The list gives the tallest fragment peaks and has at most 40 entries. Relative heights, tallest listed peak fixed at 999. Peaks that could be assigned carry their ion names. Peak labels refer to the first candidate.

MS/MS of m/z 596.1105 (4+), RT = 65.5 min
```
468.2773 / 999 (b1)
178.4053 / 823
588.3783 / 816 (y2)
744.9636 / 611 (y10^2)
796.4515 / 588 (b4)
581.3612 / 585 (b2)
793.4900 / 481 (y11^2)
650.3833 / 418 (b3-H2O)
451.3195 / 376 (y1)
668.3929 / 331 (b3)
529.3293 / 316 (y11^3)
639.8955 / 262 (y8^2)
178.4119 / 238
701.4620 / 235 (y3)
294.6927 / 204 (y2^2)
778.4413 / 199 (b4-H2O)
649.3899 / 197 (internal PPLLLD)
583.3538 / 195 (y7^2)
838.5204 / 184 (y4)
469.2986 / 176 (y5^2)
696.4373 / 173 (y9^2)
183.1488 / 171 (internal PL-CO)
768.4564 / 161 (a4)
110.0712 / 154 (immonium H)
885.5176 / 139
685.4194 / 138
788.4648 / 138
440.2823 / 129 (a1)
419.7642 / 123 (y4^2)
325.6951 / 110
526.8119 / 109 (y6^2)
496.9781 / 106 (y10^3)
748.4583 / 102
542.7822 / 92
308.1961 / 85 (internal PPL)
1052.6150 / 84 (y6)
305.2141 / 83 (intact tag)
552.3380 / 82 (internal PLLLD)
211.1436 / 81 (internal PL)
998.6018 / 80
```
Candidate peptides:
1. (tmtpro)-YISQPPLLLDVHIHK(tmtpro) (confidence 99%)
Formula: C100[13C]14H183N23[15N]4O27; Calculated mass: 2380.4128 Da; Error: +0.0 ppm; Explained intensity: 82%; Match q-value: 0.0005; Source protein: ER degradation-enhancing alpha-mannosidase-like protein 3 (EDEM3, Q9BZQ6); Protein positions: 325-339; Species: Homo sapiens; Measured neutral mass: 2380.413 Da; Order taken from the database: none

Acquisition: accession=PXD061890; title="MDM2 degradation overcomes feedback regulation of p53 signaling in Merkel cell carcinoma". Source organism: Homo sapiens. The sample was digested using trypsin. The mass spectrometer used was Orbitrap Fusion Lumos, with HCD as the fragmentation method.